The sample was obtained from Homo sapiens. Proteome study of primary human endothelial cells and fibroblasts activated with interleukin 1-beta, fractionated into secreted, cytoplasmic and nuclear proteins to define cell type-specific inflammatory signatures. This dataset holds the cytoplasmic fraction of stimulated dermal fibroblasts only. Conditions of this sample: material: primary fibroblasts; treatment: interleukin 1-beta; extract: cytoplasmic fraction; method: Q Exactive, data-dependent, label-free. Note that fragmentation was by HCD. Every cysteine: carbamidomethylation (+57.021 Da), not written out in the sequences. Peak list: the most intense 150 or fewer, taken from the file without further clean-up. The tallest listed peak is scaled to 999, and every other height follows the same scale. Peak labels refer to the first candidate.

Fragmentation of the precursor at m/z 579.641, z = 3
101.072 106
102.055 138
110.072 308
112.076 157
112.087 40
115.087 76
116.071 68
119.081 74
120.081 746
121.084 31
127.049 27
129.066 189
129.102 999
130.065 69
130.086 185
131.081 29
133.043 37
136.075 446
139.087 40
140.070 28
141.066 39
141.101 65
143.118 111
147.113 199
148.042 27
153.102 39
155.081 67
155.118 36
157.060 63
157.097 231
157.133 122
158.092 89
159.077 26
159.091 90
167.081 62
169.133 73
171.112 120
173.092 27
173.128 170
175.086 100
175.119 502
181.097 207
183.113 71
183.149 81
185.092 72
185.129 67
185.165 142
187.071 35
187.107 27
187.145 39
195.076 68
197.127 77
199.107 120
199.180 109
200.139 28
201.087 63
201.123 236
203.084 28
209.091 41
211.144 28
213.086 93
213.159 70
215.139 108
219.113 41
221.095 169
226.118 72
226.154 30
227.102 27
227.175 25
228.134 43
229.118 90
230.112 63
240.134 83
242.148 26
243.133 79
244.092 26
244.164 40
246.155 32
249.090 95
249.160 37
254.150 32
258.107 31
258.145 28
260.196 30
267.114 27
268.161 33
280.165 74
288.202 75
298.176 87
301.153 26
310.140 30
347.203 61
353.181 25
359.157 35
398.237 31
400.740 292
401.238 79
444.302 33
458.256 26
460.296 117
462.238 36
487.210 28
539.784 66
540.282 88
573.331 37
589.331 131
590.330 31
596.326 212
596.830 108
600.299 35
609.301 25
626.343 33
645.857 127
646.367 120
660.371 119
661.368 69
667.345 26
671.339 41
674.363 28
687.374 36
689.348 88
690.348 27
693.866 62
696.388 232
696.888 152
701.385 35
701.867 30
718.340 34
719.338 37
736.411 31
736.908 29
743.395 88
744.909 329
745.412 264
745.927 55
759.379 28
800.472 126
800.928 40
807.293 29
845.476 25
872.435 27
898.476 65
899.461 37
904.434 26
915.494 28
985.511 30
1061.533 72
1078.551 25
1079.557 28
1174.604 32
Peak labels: 175.119 y1, 136.075 Imm-Y, 744.909 y12^2+, 400.740 y6^2+, 745.412 y12^2+ isotope, 696.388 y11^2+, 596.326 y9^2+, 221.095 a2, 696.888 y11^2+ isotope, 102.055 Imm-E, 645.857 y10^2+, 800.472 y6, 596.830 y9^2+ isotope, 101.072 Imm-Q, 249.090 b2, 158.092 y1-NH3, 689.348 internal PTVLYD, 540.282 y8^2+ isotope, 298.176 internal PTV, 401.238 y6^2+ isotope, 280.165 internal PTV-H2O, 1061.533 y8-NH3, 185.092 b2-CH4SO, 539.784 y8^2+, 898.476 y7-NH3, 112.087 Imm-R-NH3, 687.374 y11-H2O^2+, 444.302 y3, 915.494 y7, 690.348 internal PTVLYD isotope, 458.256 y7^2+
Best candidate: M[+15.9949]TPTVLYDVQELRR (0.99)
Modified residues: oxidation on M1; Chemical formula: C75H125N21O24S; Calculated monoisotopic mass: 1735.8927 Da; Cleavages seen: 9 of 13; From protein: Annexin A4 (ANXA4, P09525); Protein positions: 84-97; Residues the ladder does not order: M1-T2, V9-E11, L12-R13